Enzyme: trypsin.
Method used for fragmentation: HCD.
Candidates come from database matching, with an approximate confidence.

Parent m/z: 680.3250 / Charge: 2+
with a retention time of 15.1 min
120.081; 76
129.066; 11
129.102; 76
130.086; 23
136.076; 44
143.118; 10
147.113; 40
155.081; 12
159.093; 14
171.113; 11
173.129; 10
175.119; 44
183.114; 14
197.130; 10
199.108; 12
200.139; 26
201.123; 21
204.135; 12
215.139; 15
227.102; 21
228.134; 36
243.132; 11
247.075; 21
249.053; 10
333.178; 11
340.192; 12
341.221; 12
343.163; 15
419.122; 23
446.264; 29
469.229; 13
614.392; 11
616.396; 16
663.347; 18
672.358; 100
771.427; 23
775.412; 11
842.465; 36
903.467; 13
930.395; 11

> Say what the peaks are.
129.102	y1-H2O
130.086	y1-NH3
147.113	y1
204.135	y2
333.178	y3
419.122	b4
446.264	y4
469.229	int. PEIE
672.358	y6
771.427	y7
842.465	y8

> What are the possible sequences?
GDMDVAVPEIEGK, probability 99%

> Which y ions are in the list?
y1, y2, y3, y4, y6, y7 and y8.

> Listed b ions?
b4.

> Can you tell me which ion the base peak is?
The peak at m/z 672.358 belongs to y6, i.e. the last 6 residues (PEIEGK), charge 1+.

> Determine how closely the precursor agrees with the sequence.
The deviation from the calculated m/z of 680.3267 is -2.5 ppm.